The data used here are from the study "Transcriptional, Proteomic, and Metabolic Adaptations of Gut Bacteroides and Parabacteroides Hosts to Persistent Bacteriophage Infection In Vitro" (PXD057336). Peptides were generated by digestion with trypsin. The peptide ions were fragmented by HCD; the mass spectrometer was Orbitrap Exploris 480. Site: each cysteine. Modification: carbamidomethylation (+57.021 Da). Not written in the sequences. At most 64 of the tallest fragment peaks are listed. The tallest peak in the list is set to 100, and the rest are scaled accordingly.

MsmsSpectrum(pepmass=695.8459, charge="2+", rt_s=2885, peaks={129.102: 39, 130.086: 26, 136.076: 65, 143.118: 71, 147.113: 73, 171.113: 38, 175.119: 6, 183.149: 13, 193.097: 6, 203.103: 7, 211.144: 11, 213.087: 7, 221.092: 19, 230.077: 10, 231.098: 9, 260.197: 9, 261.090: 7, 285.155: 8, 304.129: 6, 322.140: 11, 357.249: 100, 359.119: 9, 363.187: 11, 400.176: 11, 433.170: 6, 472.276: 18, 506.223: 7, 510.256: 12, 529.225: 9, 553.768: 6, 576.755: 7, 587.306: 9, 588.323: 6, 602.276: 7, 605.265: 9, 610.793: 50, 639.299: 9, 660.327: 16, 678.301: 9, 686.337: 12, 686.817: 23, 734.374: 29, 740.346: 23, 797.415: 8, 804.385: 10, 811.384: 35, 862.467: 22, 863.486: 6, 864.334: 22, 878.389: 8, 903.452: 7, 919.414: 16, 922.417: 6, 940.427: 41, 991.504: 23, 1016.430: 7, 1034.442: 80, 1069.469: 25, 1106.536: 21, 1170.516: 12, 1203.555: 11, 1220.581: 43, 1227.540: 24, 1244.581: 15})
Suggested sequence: AVNDEKFDDPIK - secure
Chemical formula: C61H95N15O22
Theoretical neutral mass: 1389.6776 Da
Mass error: -0.3 ppm
Share of listed intensity explained: 63%
Cleavages seen: 11 of 11
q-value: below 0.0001
Observed mass: 1389.677 Da
Peak annotations: y1 (147.113), y2 (260.197), y3 (357.249), y4 (472.276), y5 (587.306), y6 (734.374), y7 (862.467), y8 (991.504), y9 (1106.536), y9++ (553.768), y10 (1220.581), y10++ (610.793), y11++ (660.327), b2 (171.113), b3 (285.155), b5 (529.225), b7 (804.385), b8 (919.414), b9 (1034.442), b11 (1244.581), y1-H2O (129.102), y1-NH3 (130.086), y10-NH3 (1203.555), y10-NH3++ (602.276), b9-H2O (1016.430), a2 (143.118), PI-CO internal (183.149), PI internal (211.144), DP internal (213.087), ND internal (230.077), NDE internal (359.119), KFDD internal (506.223)
Another precursor seems to contribute: YGTEEATEFSEK, 2+, precursor 695.80. Ions: b2 (221.092), b3 (322.140), y3 (363.187), y4 (510.256), y5 (639.299), y6 (740.346), y7 (811.384), y8 (940.427), y9 (1069.469), y10 (1170.516), y11 (1227.540)